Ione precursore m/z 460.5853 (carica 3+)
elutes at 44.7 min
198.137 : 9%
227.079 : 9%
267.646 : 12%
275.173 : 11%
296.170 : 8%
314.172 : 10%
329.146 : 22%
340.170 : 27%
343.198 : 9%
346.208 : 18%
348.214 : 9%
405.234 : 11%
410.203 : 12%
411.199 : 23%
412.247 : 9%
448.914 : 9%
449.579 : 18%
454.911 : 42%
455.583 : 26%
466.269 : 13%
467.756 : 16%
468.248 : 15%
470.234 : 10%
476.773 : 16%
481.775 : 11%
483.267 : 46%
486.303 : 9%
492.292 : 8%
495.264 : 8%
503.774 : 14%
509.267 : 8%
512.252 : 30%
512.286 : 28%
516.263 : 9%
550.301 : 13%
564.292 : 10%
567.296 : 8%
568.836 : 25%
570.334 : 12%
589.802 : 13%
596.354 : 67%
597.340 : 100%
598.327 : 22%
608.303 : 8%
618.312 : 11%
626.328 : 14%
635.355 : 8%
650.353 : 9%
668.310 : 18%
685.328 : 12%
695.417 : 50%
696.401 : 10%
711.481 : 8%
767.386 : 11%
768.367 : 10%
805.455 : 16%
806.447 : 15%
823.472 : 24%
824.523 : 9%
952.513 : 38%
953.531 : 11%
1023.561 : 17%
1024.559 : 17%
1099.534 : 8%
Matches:
- WGIAEQVLHAAGK (confidence 99%)
Mods: none
Chemical formula: C63H98N18O17
Error: -1.2 ppm
Intensity explained: 58%
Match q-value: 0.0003
Order taken from the database: A11-K13
Peak identities: [(275.17, "y3"), (346.21, "y4"), (483.27, "y5"), (596.35, "y6"), (695.42, "y7"), (348.21, "y7²⁺"), (823.47, "y8"), (412.25, "y8²⁺"), (952.51, "y9"), (476.77, "y9²⁺"), (1023.56, "y10"), (512.29, "y10²⁺"), (568.84, "y11²⁺"), (597.34, "y12²⁺"), (685.33, "b6"), (806.45, "y8-NH3"), (467.76, "y9-H2O²⁺"), (468.25, "y9-NH3²⁺"), (503.77, "y10-NH3²⁺"), (668.31, "b6-NH3"), (767.39, "b7-NH3"), (509.27, "b9-NH3²⁺"), (454.91, "p-NH3³⁺"), (314.17, "int IAE"), (329.15, "int AEQ"), (1024.56, "y10 13C")]

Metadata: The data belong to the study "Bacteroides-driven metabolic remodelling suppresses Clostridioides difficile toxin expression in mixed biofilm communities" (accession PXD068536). The sample was prepared from Phocaeicola dorei CL02T00C15. The study asks how Bacteroides species change Clostridioides difficile toxin expression in mixed biofilms. Proteomics compares Phocaeicola (Bacteroides) dorei biofilms grown alone with biofilms co-cultured with C. difficile, three biological replicates each. Sample details: strain: CL02T00C15; medium: SAB+ broth. Proteolytic enzyme: trypsin. The experiment used timsTOF Pro as its mass spectrometer.